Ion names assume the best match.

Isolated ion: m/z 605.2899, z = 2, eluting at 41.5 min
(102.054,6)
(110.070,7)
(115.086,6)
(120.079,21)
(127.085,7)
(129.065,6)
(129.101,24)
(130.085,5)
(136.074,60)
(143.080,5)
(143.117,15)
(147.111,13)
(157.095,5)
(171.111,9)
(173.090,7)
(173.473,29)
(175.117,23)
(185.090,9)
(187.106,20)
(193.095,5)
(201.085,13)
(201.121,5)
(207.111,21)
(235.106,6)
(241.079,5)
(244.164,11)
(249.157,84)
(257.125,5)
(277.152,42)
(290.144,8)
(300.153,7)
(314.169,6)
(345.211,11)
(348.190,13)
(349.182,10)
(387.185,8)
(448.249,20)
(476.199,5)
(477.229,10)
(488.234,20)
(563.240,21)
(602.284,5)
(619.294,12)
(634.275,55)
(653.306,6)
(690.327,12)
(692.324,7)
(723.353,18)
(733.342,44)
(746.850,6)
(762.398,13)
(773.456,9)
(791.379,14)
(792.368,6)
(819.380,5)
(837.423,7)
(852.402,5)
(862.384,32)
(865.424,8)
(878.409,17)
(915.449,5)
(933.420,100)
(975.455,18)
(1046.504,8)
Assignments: [(933.420, "y9"), (249.157, "a2"), (136.074, "immonium Y"), (634.275, "y6"), (733.342, "y7"), (277.152, "b2"), (862.384, "y8"), (175.117, "y1"), (563.240, "y5"), (143.117, "int(VA-CO)"), (791.379, "b8"), (201.085, "int(AE)"), (348.190, "b3"), (477.229, "b4"), (171.111, "int(VA)"), (387.185, "int(EVAS)"), (290.144, "y2"), (1046.504, "y10"), (173.090, "int(AE-CO)"), (300.153, "int(AEV)"), (314.169, "int(LAE)"), (102.054, "immonium E")]
Ranking:
* YLAEVASGEDR	near certain, 99%
Mods: none; Formula: C51H80N14O20; Precursor error: -1.7 ppm; Explained intensity: 57%; Bond coverage: 9 of 10; Observed mass: 1208.565 Da; Residues whose order the peaks leave open: S7-G8

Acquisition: The biological source of the sample is Labeo rohita. Sample conditions: material: intestine tissue; treatment: vehicle (PBS injection); time: 48 hours post infection. Digestion enzyme: trypsin. How were the spectra acquired? On Orbitrap Fusion, using HCD.